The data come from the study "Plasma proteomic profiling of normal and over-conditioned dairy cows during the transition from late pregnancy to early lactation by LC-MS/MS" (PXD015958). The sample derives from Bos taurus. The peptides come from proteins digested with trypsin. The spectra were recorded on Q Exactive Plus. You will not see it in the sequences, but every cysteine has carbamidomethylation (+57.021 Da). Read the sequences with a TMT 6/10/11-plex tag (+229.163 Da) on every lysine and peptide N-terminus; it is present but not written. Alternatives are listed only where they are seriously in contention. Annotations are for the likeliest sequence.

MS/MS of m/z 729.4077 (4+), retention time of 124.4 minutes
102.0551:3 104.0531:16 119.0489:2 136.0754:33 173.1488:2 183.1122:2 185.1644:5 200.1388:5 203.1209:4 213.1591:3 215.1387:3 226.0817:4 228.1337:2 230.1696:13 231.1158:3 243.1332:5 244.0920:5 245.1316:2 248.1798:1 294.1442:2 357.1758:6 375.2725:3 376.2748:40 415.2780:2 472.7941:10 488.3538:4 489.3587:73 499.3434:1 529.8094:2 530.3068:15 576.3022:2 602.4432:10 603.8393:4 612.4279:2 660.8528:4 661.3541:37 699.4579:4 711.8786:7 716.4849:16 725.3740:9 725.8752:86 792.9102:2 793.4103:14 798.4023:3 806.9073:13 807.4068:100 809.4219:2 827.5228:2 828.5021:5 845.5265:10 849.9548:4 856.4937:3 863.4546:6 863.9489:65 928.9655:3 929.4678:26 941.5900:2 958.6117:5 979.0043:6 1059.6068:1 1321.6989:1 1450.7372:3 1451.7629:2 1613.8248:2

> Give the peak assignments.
{"102.0551": "imm. E", "104.0531": "imm. M", "136.0754": "imm. Y", "185.1644": "internal VI-28", "200.1388": "internal NI-28", "203.1209": "internal MV-28", "213.1591": "internal VI", "215.1387": "internal LE-28", "226.0817": "internal EN-18", "228.1337": "internal NI", "230.1696": "intact tag", "231.1158": "internal MV", "243.1332": "internal LE", "244.0920": "internal EN", "245.1316": "internal IM", "357.1758": "internal IEN", "376.2748": "y1", "415.2780": "b3^2", "472.7941": "b4^2", "489.3587": "y2", "530.3068": "b5^2", "602.4432": "y3", "603.8393": "b6^2", "661.3541": "b7^2", "699.4579": "y4-17", "716.4849": "y4", "725.8752": "b8^2", "798.4023": "b9-18^2", "807.4068": "b9^2", "827.5228": "y5-18", "828.5021": "y5-17", "845.5265": "y5", "863.9489": "b10^2", "929.4678": "b11^2", "941.5900": "y6-17", "958.6117": "y6", "979.0043": "b12^2", "1059.6068": "b5", "1321.6989": "b7", "1450.7372": "b8"}

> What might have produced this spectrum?
1. KLEDDFDEYIMVIENIIK (0.99)